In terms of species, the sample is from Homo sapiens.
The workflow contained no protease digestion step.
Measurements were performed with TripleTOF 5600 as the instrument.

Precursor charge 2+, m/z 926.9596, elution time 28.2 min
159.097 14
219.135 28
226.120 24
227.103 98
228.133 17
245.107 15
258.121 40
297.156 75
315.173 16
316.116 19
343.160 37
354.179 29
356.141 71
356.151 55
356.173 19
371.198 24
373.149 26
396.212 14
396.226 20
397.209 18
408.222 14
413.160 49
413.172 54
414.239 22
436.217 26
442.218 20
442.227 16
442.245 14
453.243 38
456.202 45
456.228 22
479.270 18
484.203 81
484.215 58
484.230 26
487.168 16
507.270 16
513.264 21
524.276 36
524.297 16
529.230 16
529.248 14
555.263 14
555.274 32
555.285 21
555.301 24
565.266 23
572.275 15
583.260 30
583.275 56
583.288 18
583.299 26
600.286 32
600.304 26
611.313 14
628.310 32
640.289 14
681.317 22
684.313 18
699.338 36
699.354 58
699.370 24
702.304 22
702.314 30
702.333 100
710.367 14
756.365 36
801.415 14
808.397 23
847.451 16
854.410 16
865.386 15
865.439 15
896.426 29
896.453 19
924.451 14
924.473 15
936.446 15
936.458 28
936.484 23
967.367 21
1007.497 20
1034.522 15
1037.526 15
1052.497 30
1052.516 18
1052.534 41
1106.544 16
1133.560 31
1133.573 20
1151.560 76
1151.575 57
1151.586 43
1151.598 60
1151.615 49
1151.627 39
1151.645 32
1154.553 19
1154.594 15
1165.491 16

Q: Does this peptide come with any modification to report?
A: The answer is no.

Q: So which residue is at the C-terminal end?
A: That is threonine (T).

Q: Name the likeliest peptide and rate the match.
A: GVVDAWAGPAQVPEEGAVT
ID confidence: high
Also possible: -

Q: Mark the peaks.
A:
| m/z | ion |
|---|---|
| 219.135 | y2+ |
| 371.198 | b4+ |
| 442.227 | b5+ |
| 628.310 | b6+ |
| 684.313 | y7-H2O+ |
| 699.354 | b7+ |
| 702.333 | y7+ |
| 756.365 | b8+ |
| 924.451 | b10+ |
| 1034.522 | b11-H2O+ |
| 1052.516 | b11+ |
| 1133.573 | b12-H2O+ |
| 1151.586 | b12+ |
| 1154.553 | y12+ |